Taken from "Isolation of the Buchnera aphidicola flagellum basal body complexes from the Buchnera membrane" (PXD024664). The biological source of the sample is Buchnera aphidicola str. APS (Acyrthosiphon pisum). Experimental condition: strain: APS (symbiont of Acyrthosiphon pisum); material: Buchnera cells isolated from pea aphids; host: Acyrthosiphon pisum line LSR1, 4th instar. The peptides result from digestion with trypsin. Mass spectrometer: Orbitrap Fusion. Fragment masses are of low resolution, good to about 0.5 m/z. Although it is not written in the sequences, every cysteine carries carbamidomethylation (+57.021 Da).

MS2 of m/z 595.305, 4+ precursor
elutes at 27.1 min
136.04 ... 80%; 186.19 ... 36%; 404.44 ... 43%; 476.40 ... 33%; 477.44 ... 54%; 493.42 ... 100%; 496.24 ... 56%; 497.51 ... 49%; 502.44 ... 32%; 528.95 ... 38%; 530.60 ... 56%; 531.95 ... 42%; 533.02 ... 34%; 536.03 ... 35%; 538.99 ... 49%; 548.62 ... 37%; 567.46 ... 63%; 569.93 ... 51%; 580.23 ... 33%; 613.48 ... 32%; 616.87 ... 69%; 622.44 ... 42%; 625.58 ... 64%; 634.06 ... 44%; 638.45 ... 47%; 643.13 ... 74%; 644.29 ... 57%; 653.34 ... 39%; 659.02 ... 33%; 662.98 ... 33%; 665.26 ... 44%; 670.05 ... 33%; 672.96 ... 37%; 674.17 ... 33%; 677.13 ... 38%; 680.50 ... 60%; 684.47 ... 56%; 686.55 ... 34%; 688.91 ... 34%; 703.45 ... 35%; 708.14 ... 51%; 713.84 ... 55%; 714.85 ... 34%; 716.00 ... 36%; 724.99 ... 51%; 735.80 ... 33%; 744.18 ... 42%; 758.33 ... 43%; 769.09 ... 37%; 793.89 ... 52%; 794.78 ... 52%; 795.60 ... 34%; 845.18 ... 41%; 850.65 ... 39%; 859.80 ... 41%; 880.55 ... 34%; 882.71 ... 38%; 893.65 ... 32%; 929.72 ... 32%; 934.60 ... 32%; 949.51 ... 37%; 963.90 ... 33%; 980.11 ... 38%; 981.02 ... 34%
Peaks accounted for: 496.24 (y4) | 567.46 (y5) | 680.50 (y6) | 882.71 (y8) | 569.93 (y11(2+)) | 634.06 (y12(2+)) | 744.18 (y14(2+)) | 949.51 (b9) | 136.04 (immonium Y)
First choice: VM[+15.9949]IHQPLGGYQGQASDIAIHAR (prob. 0.98)
Mods: oxidation on M2
Molecular formula: C103H164N32O31S
Calculated mass: 2377.1961 Da
Share of listed intensity explained: 17%
Bond coverage: 8 of 21
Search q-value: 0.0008
From protein: ATP-dependent Clp protease proteolytic subunit (clpP, P57547)
Protein positions: 134-155
Neutral mass: 2377.191 Da